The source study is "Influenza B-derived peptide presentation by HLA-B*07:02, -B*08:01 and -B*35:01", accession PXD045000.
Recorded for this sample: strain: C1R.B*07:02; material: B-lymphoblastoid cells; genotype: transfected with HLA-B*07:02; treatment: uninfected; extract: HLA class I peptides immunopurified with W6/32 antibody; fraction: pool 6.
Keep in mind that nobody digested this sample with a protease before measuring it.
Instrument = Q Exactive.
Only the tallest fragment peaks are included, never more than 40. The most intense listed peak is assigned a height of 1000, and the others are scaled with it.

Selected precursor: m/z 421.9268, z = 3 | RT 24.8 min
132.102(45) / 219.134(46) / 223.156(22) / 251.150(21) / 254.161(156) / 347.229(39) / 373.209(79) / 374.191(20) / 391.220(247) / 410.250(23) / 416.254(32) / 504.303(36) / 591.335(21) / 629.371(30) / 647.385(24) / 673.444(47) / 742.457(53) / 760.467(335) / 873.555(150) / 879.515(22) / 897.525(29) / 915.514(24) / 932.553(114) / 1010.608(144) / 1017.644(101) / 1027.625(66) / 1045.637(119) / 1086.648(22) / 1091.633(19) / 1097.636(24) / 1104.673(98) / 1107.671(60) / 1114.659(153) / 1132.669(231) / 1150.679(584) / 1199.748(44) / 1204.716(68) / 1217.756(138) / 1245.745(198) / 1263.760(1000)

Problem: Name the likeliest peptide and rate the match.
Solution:
* RPHLSGRKLSL 0.99

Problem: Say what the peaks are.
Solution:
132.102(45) y1 / 219.134(46) y2 / 223.156(22) HL-28 internal / 251.150(21) HL internal / 254.161(156) b2 / 347.229(39) unassigned / 373.209(79) b3-18 / 374.191(20) b3-17 / 391.220(247) b3 / 410.250(23) unassigned / 416.254(32) parent-17^3+ / 504.303(36) b4 / 591.335(21) b5 / 629.371(30) unassigned / 647.385(24) unassigned / 673.444(47) unassigned / 742.457(53) y7-18 / 760.467(335) y7 / 873.555(150) y8 / 879.515(22) unassigned / 897.525(29) unassigned / 915.514(24) unassigned / 932.553(114) b8 / 1010.608(144) y9 / 1017.644(101) a9 / 1027.625(66) b9-18 / 1045.637(119) b9 / 1086.648(22) unassigned / 1091.633(19) unassigned / 1097.636(24) unassigned / 1104.673(98) a10 / 1107.671(60) y10 / 1114.659(153) b10-18 / 1132.669(231) b10 / 1150.679(584) unassigned / 1199.748(44) unassigned / 1204.716(68) unassigned / 1217.756(138) unassigned / 1245.745(198) unassigned / 1263.760(1000) parent

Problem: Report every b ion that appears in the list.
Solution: b2, b3, b4, b5, b8, b9 and b10.

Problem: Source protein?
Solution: Calcium/calmodulin-dependent protein kinase kinase 2 (CAMKK2, Q96RR4), residues 91 to 101.

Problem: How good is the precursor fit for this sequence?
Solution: Using the theoretical m/z of 421.9263, one obtains an error of +1.1 ppm.

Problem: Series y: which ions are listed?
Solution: y1, y2, y7, y8, y9 and y10.